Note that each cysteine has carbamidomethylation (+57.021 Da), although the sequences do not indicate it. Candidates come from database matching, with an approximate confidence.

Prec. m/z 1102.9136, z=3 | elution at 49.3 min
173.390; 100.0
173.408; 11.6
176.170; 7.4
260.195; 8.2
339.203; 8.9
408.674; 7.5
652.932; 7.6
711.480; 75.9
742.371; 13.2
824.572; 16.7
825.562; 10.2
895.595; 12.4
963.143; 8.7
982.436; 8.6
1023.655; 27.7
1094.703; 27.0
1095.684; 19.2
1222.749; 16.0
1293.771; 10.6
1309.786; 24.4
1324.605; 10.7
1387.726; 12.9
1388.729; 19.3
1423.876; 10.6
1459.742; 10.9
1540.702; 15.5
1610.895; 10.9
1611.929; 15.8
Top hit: AMTTFSSQQVLM(+15.99)QAGVGMLSQAQALPQLILK
Chance of being right: 0.50
Other contenders: AMTTFSSQQVLMQAGVGM(+15.99)LSQAQALPQLILK (0.30); AM(+15.99)TTFSSQQVLMQAGVGMLSQAQALPQLILK (0.05)
Source protein: Flagellin (hag, A0A0D8FYD3) | Observed mass: 3305.719 Da
Fragment assignments (top candidate): 260.195 = y2, 711.480 = y6, 824.572 = y7, 895.595 = y8, 1023.655 = y9, 1094.703 = y10, 1222.749 = y11, 1309.786 = y12, 982.436 = b9, 1540.702 = b14, 1324.605 = b12-NH3, 339.203 = internal-LPQ

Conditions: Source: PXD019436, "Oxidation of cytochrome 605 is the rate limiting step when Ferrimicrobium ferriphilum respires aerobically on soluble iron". Sample: Ferrimicrobium acidiphilum DSM 19497. Experimental condition: run type: fraction series; strain: DSM 19497; material: cells; fraction: basic reverse phase fraction 10. Proteolysis: trypsin. Fragmentation was carried out by HCD, with Orbitrap Fusion as the instrument.